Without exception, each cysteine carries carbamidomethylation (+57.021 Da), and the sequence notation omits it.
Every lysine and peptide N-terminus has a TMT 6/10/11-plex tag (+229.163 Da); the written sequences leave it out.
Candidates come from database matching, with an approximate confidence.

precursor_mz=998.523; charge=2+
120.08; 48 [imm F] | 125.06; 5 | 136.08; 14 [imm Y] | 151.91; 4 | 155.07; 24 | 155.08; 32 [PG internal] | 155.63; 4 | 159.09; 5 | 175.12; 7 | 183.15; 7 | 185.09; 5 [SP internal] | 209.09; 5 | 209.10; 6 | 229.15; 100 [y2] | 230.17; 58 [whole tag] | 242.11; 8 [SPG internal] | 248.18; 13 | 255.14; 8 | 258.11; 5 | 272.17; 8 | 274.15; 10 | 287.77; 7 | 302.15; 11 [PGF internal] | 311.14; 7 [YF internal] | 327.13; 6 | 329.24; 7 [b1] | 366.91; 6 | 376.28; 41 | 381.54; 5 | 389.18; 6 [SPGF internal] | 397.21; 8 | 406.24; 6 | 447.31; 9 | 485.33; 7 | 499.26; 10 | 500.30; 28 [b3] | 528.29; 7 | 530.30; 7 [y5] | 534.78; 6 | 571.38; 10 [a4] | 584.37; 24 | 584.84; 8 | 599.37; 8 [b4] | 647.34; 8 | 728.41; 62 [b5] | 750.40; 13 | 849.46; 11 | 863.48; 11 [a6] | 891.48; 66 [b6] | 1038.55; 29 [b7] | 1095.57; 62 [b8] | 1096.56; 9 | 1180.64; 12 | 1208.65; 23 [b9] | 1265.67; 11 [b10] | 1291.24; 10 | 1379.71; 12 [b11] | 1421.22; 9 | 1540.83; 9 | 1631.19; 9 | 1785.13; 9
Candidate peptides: {"VGNVEYFGLGNSPGFPL": "very strong"}
Theoretical neutral mass: 1995.0305 Da
Bond coverage: 12 of 16
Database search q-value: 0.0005
Protein match: Sodium/potassium-transporting ATPase subunit beta-1 (ATP1B1, P05026)
Position in protein: 224-240
Measured neutral mass: 1995.031 Da

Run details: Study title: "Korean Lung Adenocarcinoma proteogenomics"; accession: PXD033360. Sample: Homo sapiens. Recorded for this sample: material: lung tissue; clinical group: never-smoker lung adenocarcinoma without EGFR or ALK alteration; extract: tryptic peptides, high-pH reversed-phase fraction, global proteome; fraction: 9. The peptides come from proteins digested with trypsin. The instrument in this experiment was Q Exactive; ions were fragmented by HCD.